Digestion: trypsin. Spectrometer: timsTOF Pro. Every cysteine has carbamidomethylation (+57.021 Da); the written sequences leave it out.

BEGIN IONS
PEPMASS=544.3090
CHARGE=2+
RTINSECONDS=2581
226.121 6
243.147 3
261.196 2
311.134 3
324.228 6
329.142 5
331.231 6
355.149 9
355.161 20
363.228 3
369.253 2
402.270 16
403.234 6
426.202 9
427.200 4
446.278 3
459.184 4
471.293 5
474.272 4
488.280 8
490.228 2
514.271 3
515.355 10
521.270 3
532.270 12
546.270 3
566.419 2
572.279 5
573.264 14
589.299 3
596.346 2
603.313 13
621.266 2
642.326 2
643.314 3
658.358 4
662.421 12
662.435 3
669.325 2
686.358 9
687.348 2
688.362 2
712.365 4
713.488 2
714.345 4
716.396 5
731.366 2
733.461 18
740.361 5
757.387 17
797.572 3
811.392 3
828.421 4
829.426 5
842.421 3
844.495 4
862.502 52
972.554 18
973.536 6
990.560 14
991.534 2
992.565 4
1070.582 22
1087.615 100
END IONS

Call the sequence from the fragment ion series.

The precursor at m/z 544.3090 with charge 2+ has a neutral mass of 1086.603 Da.

The y ladder begins at 19.018 (water plus a proton) and is read from the C-terminus:
y 331.231: +312.213 = perhaps R + R
y 402.270: +71.039 = A
y 515.355: +113.085 = L/I
y 662.421: +147.066 = F
y 733.461: +71.040 = A
y 862.502: +129.041 = E
y 990.560: +128.058 = Q
Step from the final y ion to the whole peptide (MH+): 97.05 = P

b series | from N-terminus | start H+ (1.007):
b2 226.121: +225.114 = possibly P + Q
b3 355.161: +129.040 = E
b4 426.202: +71.041 = A
b5 573.264: +147.062 = F
b6 686.358: +113.094 = L/I
b7 757.387: +71.029 = A
b8 828.421: +71.034 = A
Final b -> MH+ less water: 241.18 = possibly K + L/I

Together the steps give PQEAFLAA<241.18>, with each open stretch written as its mass. Read L as L or I.

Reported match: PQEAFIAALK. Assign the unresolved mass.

The gap of 241.18 is LK, calculated 241.179.
The peptide's calculated mass is 1086.607 Da.

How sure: 99%
Identified fragments:
331.231 y3
402.270 y4
515.355 y5
662.421 y6
733.461 y7
862.502 y8
990.560 y9
226.121 b2
355.161 b3
426.202 b4
573.264 b5
686.358 b6
757.387 b7
828.421 b8
844.495 y8-18
972.554 y9-18
973.536 y9-17
669.325 b6-17
740.361 b7-17
811.392 b8-17
658.358 a6
1087.615 parent
311.134 internal QEA-18
329.142 internal QEA
403.234 internal AFIA